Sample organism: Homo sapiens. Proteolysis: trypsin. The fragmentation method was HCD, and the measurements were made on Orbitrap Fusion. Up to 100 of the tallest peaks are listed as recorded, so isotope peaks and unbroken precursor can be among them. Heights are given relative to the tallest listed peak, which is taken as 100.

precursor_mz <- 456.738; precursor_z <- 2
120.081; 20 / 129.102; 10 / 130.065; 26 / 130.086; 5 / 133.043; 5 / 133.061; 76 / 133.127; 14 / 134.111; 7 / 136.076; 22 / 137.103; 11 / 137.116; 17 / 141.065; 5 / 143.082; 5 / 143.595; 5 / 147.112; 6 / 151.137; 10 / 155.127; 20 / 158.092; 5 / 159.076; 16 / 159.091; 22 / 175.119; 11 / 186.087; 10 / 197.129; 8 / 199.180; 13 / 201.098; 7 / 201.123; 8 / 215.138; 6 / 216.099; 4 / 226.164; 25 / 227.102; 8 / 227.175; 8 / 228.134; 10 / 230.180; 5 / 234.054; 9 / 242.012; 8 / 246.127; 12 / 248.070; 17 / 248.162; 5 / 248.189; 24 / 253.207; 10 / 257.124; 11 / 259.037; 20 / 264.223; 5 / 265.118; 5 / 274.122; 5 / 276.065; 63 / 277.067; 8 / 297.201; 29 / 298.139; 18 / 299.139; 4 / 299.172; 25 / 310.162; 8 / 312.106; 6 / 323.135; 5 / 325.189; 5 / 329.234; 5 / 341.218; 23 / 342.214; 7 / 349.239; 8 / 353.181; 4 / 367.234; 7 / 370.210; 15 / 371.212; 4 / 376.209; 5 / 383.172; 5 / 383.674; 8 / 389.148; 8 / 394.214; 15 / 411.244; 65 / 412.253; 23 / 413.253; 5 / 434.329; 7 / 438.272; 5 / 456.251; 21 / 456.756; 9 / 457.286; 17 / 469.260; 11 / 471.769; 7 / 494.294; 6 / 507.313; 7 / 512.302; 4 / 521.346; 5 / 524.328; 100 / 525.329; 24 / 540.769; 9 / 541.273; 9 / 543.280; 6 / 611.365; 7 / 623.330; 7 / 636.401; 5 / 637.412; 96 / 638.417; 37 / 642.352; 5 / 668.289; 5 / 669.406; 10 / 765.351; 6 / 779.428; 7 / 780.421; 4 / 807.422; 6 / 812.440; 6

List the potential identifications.
DC(cam)LINAAK(+8)
Estimated confidence: 99%

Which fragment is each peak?
imm. C(cam) at 133.043 | y1-H2O at 137.116 | y1 at 155.127 | y2 at 226.164 | a2 at 248.070 | int(NAA) at 257.124 | b2 at 276.065 | b2 isotope at 277.067 | y3 at 297.201 | int(INA) at 299.172 | int(LIN) at 341.218 | int(INAA) at 370.210 | int(INAA) isotope at 371.212 | b3 at 389.148 | y4-NH3 at 394.214 | y4 at 411.244 | int(LINA) at 412.253 | int(LINA) isotope at 413.253 | y5 at 524.328 | y5 isotope at 525.329 | y6 at 637.412 | y6 isotope at 638.417 | y7-NH3 at 780.421